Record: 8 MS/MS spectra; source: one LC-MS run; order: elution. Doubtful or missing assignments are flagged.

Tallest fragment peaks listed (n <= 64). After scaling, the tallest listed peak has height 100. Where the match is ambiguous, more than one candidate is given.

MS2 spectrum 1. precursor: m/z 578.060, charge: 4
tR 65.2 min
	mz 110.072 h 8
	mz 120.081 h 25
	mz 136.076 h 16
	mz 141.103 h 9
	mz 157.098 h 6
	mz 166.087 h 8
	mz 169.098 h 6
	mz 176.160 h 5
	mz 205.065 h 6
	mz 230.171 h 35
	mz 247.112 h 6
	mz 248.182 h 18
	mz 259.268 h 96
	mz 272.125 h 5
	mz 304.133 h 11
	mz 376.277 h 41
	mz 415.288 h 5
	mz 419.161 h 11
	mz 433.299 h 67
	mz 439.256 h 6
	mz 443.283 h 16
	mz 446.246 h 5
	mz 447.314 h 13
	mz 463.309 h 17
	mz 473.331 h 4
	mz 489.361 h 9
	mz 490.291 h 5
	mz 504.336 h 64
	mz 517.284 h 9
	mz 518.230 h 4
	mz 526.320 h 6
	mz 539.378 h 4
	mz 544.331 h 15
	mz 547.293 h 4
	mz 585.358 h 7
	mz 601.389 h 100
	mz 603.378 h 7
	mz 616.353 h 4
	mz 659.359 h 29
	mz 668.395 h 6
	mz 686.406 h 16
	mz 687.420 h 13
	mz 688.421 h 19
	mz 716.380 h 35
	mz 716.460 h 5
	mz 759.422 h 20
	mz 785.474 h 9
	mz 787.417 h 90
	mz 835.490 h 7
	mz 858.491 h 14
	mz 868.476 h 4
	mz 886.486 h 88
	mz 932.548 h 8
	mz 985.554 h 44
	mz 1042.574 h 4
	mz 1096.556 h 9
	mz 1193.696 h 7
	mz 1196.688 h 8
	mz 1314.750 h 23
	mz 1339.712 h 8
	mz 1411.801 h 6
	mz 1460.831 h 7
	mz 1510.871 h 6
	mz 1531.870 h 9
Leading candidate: (tmt)-NVTN(deam)GAVVM(ox)GVDAFSPAGK(tmt)
Conf.: 0.99
Not ruled out: -
Residues whose order the peaks leave open: N1-V2, M9-A13
Peaks accounted for:
m/z 120.081: imm F
m/z 141.103: PA-CO internal
m/z 157.098: GV internal
m/z 169.098: PA internal
m/z 205.065: M(ox)G internal
m/z 230.171: tag ion
m/z 247.112: VM(ox) internal
m/z 272.125: GVD internal
m/z 304.133: VM(ox)G internal
m/z 376.277: y1
m/z 415.288: a2
m/z 419.161: M(ox)GVD internal
m/z 433.299: y2
m/z 443.283: b2
m/z 504.336: y3
m/z 526.320: b3-H2O
m/z 544.331: b3
m/z 601.389: y4
m/z 659.359: b4
m/z 688.421: y5
m/z 716.380: b5
m/z 759.422: a6
m/z 787.417: b6
m/z 835.490: y6
m/z 858.491: a7
m/z 868.476: b7-H2O
m/z 886.486: b7
m/z 985.554: b8
m/z 1339.712: b12-CH4SO

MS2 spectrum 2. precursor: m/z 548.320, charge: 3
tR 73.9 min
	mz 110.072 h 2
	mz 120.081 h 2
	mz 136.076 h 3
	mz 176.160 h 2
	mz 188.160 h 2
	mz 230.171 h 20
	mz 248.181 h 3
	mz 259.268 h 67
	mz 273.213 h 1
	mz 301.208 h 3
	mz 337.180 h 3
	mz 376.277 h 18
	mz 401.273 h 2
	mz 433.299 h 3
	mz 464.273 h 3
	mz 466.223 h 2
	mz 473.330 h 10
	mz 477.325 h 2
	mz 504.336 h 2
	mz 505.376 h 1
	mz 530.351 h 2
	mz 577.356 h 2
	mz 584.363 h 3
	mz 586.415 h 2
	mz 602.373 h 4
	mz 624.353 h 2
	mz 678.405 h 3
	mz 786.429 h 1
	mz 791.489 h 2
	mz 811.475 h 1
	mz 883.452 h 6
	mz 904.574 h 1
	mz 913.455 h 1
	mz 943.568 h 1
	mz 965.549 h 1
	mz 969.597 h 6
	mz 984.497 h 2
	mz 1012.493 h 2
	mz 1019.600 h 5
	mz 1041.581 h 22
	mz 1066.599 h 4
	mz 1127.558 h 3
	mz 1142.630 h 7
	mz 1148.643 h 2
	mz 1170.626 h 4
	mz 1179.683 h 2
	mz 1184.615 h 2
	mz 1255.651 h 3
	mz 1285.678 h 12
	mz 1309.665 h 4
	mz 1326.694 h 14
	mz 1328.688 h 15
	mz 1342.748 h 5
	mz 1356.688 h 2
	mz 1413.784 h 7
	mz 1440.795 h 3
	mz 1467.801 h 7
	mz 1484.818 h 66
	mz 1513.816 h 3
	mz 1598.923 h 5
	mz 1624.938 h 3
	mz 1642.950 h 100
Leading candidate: (tmt)-AYITLLDEPK(tmt) + a sodium ion in place of a proton (+21.982 Da) (site open)
Conf.: 0.90
Not ruled out: -
Peaks accounted for:
m/z 136.076: imm Y
m/z 230.171: tag ion
m/z 273.213: a1
m/z 301.208: b1
m/z 376.277: y1
m/z 464.273: b2
m/z 473.330: y2
m/z 577.356: b3
m/z 584.363: y3-H2O
m/z 602.373: y3
m/z 678.405: b4
m/z 791.489: b5
m/z 904.574: b6
m/z 965.549: y6
m/z 1041.581: b7
m/z 1066.599: y7
m/z 1142.630: a8
m/z 1170.626: b8
m/z 1179.683: y8
m/z 1342.748: y9
m/z 1642.950: precursor

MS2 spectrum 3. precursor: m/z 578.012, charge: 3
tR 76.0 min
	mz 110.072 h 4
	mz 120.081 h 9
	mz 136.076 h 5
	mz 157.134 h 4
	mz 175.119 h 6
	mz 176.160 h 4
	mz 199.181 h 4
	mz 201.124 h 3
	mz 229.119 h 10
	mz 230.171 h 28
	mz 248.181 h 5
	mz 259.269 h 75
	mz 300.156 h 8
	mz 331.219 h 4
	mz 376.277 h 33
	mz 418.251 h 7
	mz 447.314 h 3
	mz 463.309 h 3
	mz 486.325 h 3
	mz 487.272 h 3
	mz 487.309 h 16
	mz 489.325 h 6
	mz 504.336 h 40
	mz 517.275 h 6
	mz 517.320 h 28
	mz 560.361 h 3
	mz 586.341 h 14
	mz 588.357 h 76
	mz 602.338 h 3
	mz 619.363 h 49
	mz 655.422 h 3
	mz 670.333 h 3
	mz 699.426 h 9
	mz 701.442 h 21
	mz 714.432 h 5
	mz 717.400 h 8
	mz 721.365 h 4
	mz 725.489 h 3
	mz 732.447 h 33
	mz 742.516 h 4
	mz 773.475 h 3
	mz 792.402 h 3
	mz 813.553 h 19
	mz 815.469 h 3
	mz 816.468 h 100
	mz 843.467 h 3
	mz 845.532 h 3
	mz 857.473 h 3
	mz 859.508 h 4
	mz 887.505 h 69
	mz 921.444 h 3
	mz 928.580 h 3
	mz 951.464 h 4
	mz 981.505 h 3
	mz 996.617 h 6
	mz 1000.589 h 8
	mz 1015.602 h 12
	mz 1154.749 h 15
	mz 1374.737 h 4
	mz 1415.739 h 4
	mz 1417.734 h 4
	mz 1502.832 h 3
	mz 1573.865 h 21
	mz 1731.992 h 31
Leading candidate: (tmt)-TSVAIDAILN(deam)QK(tmt)
Conf.: 0.99
Not ruled out: -
Residues whose order the peaks leave open: none
Peaks accounted for:
m/z 201.124: ID-CO internal
m/z 229.119: ID internal
m/z 230.171: tag ion
m/z 300.156: AID internal
m/z 331.219: b1
m/z 376.277: y1
m/z 418.251: b2
m/z 486.325: y2-H2O
m/z 487.309: y2-NH3
m/z 489.325: a3
m/z 504.336: y2
m/z 517.320: b3
m/z 560.361: a4
m/z 588.357: b4
m/z 602.338: y3-NH3
m/z 619.363: y3
m/z 701.442: b5
m/z 714.432: y4-H2O
m/z 732.447: y4
m/z 816.468: b6
m/z 845.532: y5
m/z 859.508: a7
m/z 887.505: b7
m/z 1000.589: b8

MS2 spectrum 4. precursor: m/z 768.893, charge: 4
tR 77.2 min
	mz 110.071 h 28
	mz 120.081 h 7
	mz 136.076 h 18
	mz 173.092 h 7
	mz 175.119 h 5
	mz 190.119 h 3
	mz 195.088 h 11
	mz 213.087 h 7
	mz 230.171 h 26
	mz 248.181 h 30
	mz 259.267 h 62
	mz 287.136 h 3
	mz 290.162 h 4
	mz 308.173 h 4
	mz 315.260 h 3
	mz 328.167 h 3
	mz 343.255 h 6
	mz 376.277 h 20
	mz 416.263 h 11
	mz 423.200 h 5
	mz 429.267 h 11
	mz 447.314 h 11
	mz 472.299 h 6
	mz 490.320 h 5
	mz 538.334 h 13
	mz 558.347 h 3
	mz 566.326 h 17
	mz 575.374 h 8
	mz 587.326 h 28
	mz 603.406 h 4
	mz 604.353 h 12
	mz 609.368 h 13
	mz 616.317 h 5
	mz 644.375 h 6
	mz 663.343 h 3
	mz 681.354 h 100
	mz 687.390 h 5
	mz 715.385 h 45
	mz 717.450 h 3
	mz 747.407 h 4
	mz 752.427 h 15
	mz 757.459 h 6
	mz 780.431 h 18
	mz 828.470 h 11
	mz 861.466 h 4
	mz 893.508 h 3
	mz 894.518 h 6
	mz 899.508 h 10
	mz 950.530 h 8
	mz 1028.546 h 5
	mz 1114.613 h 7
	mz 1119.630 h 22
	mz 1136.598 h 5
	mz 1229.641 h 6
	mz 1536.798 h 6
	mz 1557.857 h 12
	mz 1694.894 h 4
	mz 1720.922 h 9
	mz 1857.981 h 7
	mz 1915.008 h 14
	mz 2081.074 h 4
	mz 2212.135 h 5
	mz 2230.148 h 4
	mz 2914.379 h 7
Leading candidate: (tmt)-AAGHDVIGLGAGEPDFN(deam)TPQHIIDAAVR selected as M+1
Conf.: 0.85
Not ruled out: -
Residues whose order the peaks leave open: A1-G3, V6-I7, L9-T18, P19-Q20, I23-D24, A25-V27
Peaks accounted for:
m/z 110.071: imm H
m/z 120.081: imm F
m/z 175.119: y1
m/z 230.171: tag ion
m/z 416.263: y4
m/z 429.267: b3
m/z 538.334: a4
m/z 566.326: b4
m/z 644.375: y6
m/z 663.343: b5-H2O
m/z 681.354: b5
m/z 757.459: y7
m/z 893.508: b7
m/z 894.518: y8
m/z 950.530: b8
m/z 1119.630: y10

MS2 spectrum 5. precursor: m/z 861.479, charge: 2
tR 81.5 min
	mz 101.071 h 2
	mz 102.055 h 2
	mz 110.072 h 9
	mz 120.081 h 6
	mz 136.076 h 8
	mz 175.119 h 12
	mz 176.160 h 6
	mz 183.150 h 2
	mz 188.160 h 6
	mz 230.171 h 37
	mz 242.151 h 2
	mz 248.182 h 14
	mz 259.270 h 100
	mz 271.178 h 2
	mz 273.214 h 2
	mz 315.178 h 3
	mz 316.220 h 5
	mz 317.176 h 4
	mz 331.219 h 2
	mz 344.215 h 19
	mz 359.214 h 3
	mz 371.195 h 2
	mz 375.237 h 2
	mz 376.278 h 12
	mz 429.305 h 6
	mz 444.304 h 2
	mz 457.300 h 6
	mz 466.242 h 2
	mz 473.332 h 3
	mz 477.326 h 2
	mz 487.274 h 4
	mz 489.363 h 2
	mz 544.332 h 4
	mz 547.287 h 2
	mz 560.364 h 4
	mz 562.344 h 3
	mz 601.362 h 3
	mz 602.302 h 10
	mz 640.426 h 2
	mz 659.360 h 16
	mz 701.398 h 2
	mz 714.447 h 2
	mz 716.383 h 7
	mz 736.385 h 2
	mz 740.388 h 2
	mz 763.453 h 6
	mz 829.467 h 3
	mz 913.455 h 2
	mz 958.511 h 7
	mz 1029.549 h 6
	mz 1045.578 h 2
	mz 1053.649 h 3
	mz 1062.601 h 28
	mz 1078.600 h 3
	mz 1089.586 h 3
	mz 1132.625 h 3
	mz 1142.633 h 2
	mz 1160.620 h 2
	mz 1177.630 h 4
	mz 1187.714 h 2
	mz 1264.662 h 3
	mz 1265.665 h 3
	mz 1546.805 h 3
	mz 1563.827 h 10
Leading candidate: (tmt)-NISN(deam)GLEAIQYLR selected as M+1
Conf.: 0.90
Not ruled out: -
Residues whose order the peaks leave open: Q10-L12
Peaks accounted for:
m/z 101.071: imm Q
m/z 102.055: imm E
m/z 136.076: imm Y
m/z 175.119: y1
m/z 230.171: tag ion
m/z 271.178: y2-NH3
m/z 316.220: a1
m/z 344.215: b1
m/z 371.195: GLEA internal
m/z 429.305: a2
m/z 457.300: b2
m/z 544.332: b3
m/z 659.360: b4
m/z 716.383: b5
m/z 763.453: y6
m/z 829.467: b6
m/z 958.511: b7
m/z 1029.549: b8
m/z 1045.578: y9-NH3
m/z 1062.601: y9
m/z 1142.633: b9
m/z 1177.630: y10
m/z 1264.662: y11
m/z 1265.665: y11 iso1

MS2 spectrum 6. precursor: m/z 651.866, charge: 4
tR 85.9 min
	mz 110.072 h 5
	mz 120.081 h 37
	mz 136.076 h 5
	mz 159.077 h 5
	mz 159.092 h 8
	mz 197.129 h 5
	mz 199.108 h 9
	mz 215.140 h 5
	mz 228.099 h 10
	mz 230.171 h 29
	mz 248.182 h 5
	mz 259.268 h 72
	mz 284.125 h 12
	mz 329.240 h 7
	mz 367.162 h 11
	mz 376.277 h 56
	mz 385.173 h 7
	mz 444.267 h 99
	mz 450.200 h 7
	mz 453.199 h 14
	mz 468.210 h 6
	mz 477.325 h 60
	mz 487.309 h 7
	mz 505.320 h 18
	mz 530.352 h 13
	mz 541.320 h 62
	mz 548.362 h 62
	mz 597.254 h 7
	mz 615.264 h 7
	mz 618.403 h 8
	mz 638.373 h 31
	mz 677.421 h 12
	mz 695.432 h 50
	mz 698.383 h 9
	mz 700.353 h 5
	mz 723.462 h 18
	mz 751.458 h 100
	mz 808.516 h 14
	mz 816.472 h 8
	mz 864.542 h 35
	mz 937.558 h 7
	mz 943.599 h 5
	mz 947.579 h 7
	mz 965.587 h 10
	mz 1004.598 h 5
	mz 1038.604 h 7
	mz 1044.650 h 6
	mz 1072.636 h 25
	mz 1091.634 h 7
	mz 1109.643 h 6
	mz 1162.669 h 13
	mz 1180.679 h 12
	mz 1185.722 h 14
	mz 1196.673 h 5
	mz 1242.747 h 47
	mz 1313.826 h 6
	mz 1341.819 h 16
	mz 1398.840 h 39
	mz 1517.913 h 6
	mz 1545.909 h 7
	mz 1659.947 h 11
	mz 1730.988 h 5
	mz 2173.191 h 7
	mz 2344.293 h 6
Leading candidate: (tmt)-VDPPILTGSAPEGTTELFATK(tmt) selected as M+2
Conf.: 0.99
Not ruled out: -
Residues whose order the peaks leave open: G8-S9, P11-E12, G13-T14
Peaks accounted for:
m/z 120.081: imm F
m/z 159.077: TG internal
m/z 197.129: LT-H2O internal
m/z 215.140: LT internal
m/z 230.171: tag ion
m/z 284.125: PEG internal
m/z 329.240: b1
m/z 376.277: y1
m/z 385.173: SAPE internal
m/z 444.267: b2
m/z 477.325: y2
m/z 530.352: y3-H2O
m/z 541.320: b3
m/z 548.362: y3
m/z 615.264: PEGTTE internal
m/z 638.373: b4
m/z 677.421: y4-H2O
m/z 695.432: y4
m/z 723.462: a5
m/z 751.458: b5
m/z 808.516: y5
m/z 864.542: b6
m/z 937.558: y6
m/z 947.579: b7-H2O
m/z 965.587: b7
m/z 1004.598: b8-H2O
m/z 1038.604: y7
m/z 1091.634: b9-H2O
m/z 1109.643: b9
m/z 1162.669: b10-H2O
m/z 1180.679: b10
m/z 1196.673: y9

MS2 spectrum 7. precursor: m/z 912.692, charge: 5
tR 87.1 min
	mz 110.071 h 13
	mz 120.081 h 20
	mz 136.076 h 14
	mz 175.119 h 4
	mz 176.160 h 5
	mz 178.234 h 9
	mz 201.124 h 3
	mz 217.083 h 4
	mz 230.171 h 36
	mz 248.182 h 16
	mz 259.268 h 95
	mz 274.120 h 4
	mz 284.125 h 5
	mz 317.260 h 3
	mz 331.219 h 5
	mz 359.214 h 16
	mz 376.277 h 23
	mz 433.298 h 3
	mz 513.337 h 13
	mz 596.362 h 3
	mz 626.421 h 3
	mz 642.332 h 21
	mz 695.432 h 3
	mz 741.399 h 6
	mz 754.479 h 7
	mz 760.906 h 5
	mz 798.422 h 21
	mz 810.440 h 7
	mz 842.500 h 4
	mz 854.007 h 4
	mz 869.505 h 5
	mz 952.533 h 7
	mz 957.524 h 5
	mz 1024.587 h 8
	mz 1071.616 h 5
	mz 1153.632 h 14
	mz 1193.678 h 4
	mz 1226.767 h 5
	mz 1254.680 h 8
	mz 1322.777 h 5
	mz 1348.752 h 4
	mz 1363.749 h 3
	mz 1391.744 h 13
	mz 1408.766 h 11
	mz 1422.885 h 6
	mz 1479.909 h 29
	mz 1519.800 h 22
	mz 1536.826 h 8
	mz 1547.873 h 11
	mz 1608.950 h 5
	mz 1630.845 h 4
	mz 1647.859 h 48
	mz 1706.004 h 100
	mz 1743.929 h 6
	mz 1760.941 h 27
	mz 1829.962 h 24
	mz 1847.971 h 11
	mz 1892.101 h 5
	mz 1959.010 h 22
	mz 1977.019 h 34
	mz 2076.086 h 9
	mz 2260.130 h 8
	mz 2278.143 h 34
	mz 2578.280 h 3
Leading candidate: (tmt)-EPADVGLLETHQ(deam)QLSEVSDLAGFSVPEGPVK(tmt)DQLHK(tmt) selected as M+1
Conf.: 0.45
Not ruled out: (tmt)-EPADVGLLETHQQ(deam)LSEVSDLAGFSVPEGPVK(tmt)DQLHK(tmt) selected as M+1 (0.45)
Peaks accounted for (top candidate):
m/z 110.071: imm H
m/z 120.081: imm F
m/z 201.124: LS internal
m/z 217.083: SE internal
m/z 230.171: tag ion
m/z 284.125: PAD internal
m/z 331.219: a1
m/z 359.214: b1
m/z 376.277: y1
m/z 513.337: y2
m/z 626.421: y3
m/z 642.332: b4
m/z 741.399: b5
m/z 754.479: y4
m/z 798.422: b6
m/z 869.505: y5
m/z 1024.587: b8
m/z 1153.632: b9
m/z 1226.767: y6
m/z 1254.680: b10
m/z 1363.749: a11
m/z 1391.744: b11
m/z 1422.885: y8
m/z 1479.909: y9
m/z 1608.950: y10
m/z 1630.845: b13-H2O
m/z 1706.004: y11
m/z 1743.929: b14-H2O
m/z 1892.101: y13

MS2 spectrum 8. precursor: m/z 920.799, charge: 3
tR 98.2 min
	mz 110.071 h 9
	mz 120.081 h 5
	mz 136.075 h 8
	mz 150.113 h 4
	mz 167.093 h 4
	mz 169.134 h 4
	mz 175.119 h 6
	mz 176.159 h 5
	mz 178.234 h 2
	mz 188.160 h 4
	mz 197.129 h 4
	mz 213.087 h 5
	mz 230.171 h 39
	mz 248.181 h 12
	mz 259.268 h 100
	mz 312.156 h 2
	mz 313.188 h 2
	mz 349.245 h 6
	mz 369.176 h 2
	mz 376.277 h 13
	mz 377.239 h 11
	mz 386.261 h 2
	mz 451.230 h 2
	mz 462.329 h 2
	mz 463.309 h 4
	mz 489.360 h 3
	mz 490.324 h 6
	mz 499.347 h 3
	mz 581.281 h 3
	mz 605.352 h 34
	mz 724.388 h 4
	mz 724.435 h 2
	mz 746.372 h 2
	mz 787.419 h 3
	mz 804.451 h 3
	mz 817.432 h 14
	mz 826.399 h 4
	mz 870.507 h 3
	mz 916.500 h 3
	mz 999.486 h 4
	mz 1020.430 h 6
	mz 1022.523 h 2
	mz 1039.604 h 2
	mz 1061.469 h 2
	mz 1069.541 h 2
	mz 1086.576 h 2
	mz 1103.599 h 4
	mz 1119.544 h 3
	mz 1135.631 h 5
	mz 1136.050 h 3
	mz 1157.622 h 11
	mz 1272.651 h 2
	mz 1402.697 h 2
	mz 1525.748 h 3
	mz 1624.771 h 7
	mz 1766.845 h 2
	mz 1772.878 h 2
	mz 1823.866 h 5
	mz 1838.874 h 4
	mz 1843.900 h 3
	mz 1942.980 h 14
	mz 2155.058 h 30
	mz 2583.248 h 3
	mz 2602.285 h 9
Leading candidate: (tmt)-FLDPDVAASAAAENAAGLVTC(cam)SK(tmt) + an aluminium ion in place of three protons (+23.958 Da) (site open)
Conf.: 0.40
Not ruled out: -
Peaks accounted for:
m/z 120.081: imm F
m/z 230.171: tag ion
m/z 312.156: PDV internal
m/z 313.188: AAGL internal
m/z 349.245: a1
m/z 376.277: y1
m/z 377.239: b1
m/z 462.329: a2
m/z 463.309: y2
m/z 490.324: b2
m/z 605.352: b3
m/z 724.388: y4
m/z 817.432: b5
m/z 916.500: b6
m/z 1135.631: y9
m/z 1136.050: y21++

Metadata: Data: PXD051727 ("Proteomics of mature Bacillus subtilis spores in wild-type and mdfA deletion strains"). Species of origin: Bacillus subtilis PY79. The sample: strain: PY79; material: mature spores; extract: high pH reversed-phase peptide fraction; fraction: 4. Digestion: trypsin. Instrument of acquisition: Orbitrap Fusion.